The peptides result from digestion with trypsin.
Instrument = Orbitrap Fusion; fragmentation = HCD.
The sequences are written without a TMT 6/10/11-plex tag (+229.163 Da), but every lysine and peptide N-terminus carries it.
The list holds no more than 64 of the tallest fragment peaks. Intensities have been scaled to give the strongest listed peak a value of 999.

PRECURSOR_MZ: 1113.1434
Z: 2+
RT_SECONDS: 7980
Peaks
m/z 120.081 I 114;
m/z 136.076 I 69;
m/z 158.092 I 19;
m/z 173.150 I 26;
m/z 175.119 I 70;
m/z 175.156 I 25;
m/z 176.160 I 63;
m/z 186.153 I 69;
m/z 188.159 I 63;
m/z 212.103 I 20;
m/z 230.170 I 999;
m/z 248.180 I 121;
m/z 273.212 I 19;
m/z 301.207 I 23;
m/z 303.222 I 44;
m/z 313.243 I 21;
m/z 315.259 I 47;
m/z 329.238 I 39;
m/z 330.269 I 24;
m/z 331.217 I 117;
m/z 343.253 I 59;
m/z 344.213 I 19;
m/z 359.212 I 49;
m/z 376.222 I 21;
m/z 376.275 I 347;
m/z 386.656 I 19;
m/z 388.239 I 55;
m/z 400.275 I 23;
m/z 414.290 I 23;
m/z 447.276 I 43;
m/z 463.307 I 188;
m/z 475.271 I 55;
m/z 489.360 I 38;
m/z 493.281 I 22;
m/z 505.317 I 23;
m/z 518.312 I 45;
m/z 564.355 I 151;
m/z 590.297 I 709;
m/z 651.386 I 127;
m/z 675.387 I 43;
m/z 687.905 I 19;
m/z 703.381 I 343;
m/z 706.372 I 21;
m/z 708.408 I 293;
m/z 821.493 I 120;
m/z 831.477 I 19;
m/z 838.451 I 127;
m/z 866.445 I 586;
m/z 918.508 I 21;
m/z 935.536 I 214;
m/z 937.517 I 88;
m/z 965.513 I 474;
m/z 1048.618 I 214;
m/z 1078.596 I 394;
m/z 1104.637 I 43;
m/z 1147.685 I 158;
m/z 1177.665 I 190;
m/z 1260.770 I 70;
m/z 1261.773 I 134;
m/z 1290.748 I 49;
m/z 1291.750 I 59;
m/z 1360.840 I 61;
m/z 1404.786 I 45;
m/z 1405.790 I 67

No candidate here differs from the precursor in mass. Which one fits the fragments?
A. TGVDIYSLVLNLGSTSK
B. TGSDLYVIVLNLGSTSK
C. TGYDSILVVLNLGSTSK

Best fit: B
Matched b and y ions: 17 for A, 21 for B and 16 for C.

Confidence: 99%
Ion assignments:
  136.076 imm Y
  230.170 cleaved tag
  303.222 a1
  331.217 b1
  376.222 int. LYV
  376.275 y1
  388.239 b2
  447.276 a3
  463.307 y2
  475.271 b3
  564.355 y3
  590.297 b4
  651.386 y4
  675.387 a5
  703.381 b5
  708.408 y5
  821.493 y6
  838.451 a6
  866.445 b6
  918.508 y7-NH3
  935.536 y7
  937.517 a7
  965.513 b7
  1048.618 y8
  1078.596 b8
  1104.637 p-NH3++
  1147.685 y9
  1177.665 b9
  1260.770 y10
  1290.748 b10
  1291.750 b10 iso1
  1404.786 b11
  1405.790 b11 iso1